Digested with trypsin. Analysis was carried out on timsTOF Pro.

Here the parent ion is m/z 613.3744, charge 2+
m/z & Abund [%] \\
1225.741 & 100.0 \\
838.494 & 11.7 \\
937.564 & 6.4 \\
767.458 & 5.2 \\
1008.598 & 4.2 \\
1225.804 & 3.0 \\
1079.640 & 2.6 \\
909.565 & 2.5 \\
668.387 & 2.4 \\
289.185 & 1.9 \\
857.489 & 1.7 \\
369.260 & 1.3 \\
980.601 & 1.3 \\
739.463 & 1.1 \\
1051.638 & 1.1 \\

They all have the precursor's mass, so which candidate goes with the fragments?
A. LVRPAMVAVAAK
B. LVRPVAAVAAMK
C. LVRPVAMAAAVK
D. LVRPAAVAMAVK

A. Totals of matched b and y ions: 9 for A, 3 for B, 5 for C and 3 for D.

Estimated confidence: 99%
Fragment ions: p at 1225.741, b8 at 838.494, b9 at 937.564, b7 at 767.458, b10 at 1008.598, b11 at 1079.640, a9 at 909.565, b6 at 668.387, y3 at 289.185, y9 at 857.489, b3 at 369.260, a10 at 980.601, a7 at 739.463, a11 at 1051.638